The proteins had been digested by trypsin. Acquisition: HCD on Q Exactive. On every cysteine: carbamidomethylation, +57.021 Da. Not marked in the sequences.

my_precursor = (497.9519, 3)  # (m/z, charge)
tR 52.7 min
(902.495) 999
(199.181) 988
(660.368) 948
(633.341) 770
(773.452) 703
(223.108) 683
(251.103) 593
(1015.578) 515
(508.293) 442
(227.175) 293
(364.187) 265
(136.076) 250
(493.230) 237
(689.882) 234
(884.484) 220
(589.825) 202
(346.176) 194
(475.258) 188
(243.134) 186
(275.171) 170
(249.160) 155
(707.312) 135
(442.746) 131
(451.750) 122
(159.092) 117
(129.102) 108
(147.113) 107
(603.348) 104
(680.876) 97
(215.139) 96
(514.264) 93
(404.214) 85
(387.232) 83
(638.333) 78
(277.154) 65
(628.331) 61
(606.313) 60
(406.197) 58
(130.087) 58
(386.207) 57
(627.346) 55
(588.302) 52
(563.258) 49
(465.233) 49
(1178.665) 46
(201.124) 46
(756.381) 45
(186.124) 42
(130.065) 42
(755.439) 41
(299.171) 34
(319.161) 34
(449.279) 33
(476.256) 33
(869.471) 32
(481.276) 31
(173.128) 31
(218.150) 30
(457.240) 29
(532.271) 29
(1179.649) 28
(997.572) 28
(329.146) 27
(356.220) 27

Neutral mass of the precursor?
A neutral mass of 1490.834 Da follows from (m/z − 1.00728) × 3.

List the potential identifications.
ILSYIEIGKAEGAK
P(correct): 99%
Runners-up: n/a

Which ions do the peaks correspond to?
902.495 -> y9, 199.181 -> a2, 660.368 -> y7, 633.341 -> y12++, 773.452 -> y8, 223.108 -> internal SY-CO, 251.103 -> internal SY, 1015.578 -> y10, 508.293 -> y10++, 227.175 -> b2, 364.187 -> internal LSY, 136.076 -> immonium Y, 493.230 -> internal SYIE, 689.882 -> y13++, 884.484 -> y9-H2O, 589.825 -> y11++, 346.176 -> internal LSY-H2O, 243.134 -> internal IE, 275.171 -> y3, 249.160 -> internal YI-CO, 442.746 -> y9-H2O++, 451.750 -> y9++, 129.102 -> y1-H2O, 147.113 -> y1, 603.348 -> y6, 680.876 -> y13-H2O++, 215.139 -> internal IE-CO, 404.214 -> y4, 387.232 -> y8++, 277.154 -> internal YI, 406.197 -> internal YIE, 130.087 -> y1-NH3, 386.207 -> y4-H2O, 201.124 -> y2-NH3, 186.124 -> internal GK, 755.439 -> y8-H2O, 218.150 -> y2, 457.240 -> y5-H2O, 997.572 -> y10-H2O, 329.146 -> internal AEGA, 356.220 -> internal IEI